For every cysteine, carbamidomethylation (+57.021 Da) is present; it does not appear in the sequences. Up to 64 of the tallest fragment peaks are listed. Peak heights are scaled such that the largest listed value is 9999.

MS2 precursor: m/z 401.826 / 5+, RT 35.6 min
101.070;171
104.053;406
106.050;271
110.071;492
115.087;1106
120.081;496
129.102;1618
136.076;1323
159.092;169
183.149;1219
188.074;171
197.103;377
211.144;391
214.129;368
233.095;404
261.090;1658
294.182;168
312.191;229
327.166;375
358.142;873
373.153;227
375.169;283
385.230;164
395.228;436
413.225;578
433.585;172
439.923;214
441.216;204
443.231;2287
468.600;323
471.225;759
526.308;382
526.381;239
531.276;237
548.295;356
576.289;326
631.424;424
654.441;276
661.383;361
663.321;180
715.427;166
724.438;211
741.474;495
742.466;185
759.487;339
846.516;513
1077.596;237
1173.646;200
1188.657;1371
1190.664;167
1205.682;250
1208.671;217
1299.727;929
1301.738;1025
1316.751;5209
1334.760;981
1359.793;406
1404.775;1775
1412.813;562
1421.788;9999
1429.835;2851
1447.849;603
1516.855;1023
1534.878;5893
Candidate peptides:
1. MEPILGRAQYSQLRKKS | very strong, 99%
Formula: C87H149N27O25S; Share of listed intensity explained: 55%; Species: Mus musculus; Measured neutral mass: 2004.094 Da
Marked peaks:
  101.070 imm Q
  104.053 imm M
  106.050 y1
  136.076 imm Y
  211.144 y5 3+
  214.129 internal-GR
  233.095 a2
  261.090 b2
  358.142 b3
  413.225 internal-GRAQ
  443.231 a4
  471.225 b4
  526.381 internal-LRKK
  631.424 y5
  741.474 y6-H2O
  742.466 y6-NH3
  759.487 y6
  846.516 y7
  1190.664 y10-H2O
  1208.671 y10
  1404.775 y12-NH3
  1421.788 y12
  1516.855 y13-H2O
  1534.878 y13

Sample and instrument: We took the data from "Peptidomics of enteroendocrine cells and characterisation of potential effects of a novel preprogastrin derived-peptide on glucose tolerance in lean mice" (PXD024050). Derived from Mus musculus. There was no protease digestion in this experiment. Instrument used: Q Exactive.